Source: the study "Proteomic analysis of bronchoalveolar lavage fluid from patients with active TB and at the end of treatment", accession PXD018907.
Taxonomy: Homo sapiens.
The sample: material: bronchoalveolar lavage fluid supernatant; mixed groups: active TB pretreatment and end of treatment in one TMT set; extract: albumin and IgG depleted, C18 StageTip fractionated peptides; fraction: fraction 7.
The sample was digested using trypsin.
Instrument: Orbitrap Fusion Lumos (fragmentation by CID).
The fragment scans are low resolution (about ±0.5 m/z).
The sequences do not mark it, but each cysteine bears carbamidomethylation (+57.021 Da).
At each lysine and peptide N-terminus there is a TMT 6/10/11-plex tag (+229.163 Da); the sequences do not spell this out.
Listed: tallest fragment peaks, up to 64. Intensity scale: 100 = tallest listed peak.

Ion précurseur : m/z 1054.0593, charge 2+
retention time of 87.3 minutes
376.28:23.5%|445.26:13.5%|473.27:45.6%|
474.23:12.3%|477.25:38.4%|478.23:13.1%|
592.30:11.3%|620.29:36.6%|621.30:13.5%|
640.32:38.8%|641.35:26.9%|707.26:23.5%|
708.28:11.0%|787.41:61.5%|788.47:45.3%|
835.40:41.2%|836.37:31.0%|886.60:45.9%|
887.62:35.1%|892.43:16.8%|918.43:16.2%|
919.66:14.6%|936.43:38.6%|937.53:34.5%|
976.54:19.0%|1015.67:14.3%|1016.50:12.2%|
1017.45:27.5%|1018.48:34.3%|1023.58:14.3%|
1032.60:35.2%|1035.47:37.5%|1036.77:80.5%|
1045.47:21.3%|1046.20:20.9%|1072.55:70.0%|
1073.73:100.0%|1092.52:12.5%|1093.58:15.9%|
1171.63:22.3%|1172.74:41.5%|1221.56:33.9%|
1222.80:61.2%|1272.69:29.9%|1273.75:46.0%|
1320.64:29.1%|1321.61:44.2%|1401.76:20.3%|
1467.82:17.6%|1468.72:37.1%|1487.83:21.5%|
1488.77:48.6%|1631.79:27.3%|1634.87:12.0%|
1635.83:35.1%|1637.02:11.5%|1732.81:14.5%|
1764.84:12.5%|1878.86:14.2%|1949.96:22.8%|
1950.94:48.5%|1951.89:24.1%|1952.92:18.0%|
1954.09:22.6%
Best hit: NEFSQTVGEVFYTK
Confidence: firm
Alternatives: none in contention
Modified residues: only the fixed ones
Chemical formula: C91[13C]8H149N19[15N]2O29
Backbone bonds with an ion: 12 of 13
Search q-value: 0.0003
Species: Homo sapiens
Neutral mass: 2106.104 Da
Peak labels:
376.28	y1
445.26	a2
473.27	b2
474.23	b2 M+1
477.25	y2
478.23	y2 M+1
592.30	a3
620.29	b3
621.30	b3 M+1
640.32	y3
707.26	b4
708.28	b4 M+1
787.41	y4
835.40	b5
886.60	y5
918.43	b6-H2O
936.43	b6
1015.67	y6
1017.45	b7-H2O
1018.48	b7-NH3
1035.47	b7
1072.55	y7
1092.52	b8
1171.63	y8
1221.56	b9
1272.69	y9
1320.64	b10
1467.82	b11
1487.83	y11
1634.87	y12